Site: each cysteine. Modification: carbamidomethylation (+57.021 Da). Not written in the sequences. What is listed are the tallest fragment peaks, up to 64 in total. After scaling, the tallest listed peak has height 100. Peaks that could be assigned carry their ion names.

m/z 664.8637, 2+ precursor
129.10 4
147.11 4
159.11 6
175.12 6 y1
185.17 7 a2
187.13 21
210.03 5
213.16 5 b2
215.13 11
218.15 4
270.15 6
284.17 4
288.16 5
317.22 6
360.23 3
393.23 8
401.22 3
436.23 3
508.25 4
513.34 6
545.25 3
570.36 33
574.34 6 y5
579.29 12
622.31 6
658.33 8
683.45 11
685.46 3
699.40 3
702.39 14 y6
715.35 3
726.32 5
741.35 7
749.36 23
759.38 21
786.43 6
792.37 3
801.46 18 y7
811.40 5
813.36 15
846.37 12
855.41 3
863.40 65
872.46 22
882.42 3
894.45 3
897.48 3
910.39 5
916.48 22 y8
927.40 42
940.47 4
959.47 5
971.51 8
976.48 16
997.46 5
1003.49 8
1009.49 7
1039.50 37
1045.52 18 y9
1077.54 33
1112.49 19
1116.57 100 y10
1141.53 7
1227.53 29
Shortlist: {"IVAEDVQSAIQR": "99%"}
Chemical formula: C56H97N17O20
Calculated monoisotopic mass: 1327.7096 Da
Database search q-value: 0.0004
From protein: Acetyltransferase component of pyruvate dehydrogenase complex (PPAR00522_LOCUS18700, A0A7S0YMC2)
Residues: 331-342
Order not fixed by the main ion series: I1-V2, S8-Q11

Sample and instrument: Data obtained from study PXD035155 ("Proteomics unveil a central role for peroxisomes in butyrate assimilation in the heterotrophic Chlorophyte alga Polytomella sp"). Sample origin: Polytomella sp. SAG 198.80. Sample conditions: strain: SAG 198.80; material: cells; medium: HAP medium with acetate (1 gC/L); time: exponential growth phase. For digestion, trypsin was used. The instrument used was Q Exactive HF.